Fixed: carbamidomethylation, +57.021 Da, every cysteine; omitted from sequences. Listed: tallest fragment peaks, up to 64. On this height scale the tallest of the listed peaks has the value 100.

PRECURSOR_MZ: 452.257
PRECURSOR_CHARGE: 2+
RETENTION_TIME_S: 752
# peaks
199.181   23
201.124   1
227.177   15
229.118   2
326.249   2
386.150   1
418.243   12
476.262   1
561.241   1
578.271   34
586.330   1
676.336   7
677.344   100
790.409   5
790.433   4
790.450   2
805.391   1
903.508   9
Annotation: {"418.24": "y4", "578.27": "y5", "677.34": "y6", "790.43": "y7", "227.18": "b2", "326.25": "b3", "561.24": "y5-NH3", "199.18": "a2", "903.51": "p"}
What it could be:
  LIVCGSVR: 0.99
Mods: only the fixed ones
Formula: C38H70N12O11S
Intensity explained: 90%
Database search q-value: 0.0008
Order taken from the database: G5-R8

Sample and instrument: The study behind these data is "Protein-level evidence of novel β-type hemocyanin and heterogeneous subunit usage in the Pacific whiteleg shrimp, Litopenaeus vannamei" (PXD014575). Sample organism: Penaeus vannamei. Recorded for this sample: material: hemolymph. Digestion enzyme: trypsin. What were the spectra measured on? TripleTOF 5600.